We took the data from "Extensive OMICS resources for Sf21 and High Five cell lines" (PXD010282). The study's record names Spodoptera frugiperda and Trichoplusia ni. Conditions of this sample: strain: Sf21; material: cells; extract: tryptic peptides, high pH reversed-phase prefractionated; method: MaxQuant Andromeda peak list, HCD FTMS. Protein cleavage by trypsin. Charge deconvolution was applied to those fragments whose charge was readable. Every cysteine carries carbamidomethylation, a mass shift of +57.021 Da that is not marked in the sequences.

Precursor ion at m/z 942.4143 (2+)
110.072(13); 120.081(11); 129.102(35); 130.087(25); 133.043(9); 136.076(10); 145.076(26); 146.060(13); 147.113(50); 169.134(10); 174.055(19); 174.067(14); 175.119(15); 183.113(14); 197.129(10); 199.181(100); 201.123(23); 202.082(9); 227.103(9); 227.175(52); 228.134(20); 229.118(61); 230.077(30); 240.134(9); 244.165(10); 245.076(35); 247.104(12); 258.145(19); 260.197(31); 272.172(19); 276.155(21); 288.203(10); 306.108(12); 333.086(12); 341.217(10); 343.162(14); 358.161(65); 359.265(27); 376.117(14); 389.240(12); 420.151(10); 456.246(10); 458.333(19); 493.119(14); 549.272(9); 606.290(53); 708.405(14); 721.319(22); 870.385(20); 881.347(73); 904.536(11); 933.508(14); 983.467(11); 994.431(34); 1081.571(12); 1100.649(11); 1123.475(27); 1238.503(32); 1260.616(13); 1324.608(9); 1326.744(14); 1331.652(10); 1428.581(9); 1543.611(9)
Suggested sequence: ILNDW(kyn)DEICDGCIEK (confidence 0.90)
PTMs: oxidation to kynurenine on W5; Formula: C78H122N20O30S2; Theoretical neutral mass: 1882.8077 Da; Precursor mass error: +3.4 ppm; Bond coverage: 13 of 14; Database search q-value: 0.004; Order not fixed by the main ion series: none
Interpreted peaks: 129.10 -> y(1)-H2O+ | 130.09 -> y(1)-NH3+ | 133.04 -> imm(C(cam)) | 147.11 -> y(1)+ | 199.18 -> a(2)+ | 202.08 -> int(ND-CO) | 227.18 -> b(2)+ | 228.13 -> int(LN) | 230.08 -> int(ND) | 245.08 -> int(DE) | 258.15 -> y(2)-H2O+ | 276.16 -> y(2)+ | 306.11 -> int(DW(kyn)) | 333.09 -> int(CDG) | 341.22 -> b(3)+ | 343.16 -> int(LND) | 358.16 -> int(DEI) | 389.24 -> y(3)+ | 420.15 -> int(NDW(kyn)) | 456.25 -> b(4)+ | 493.12 -> int(CDGC) | 549.27 -> y(4)+ | 606.29 -> y(5)+ | 721.32 -> y(6)+ | 881.35 -> y(7)+ | 994.43 -> y(8)+ | 1123.48 -> y(9)+ | 1238.50 -> y(10)+ | 1428.58 -> y(11)+ | 1543.61 -> y(12)+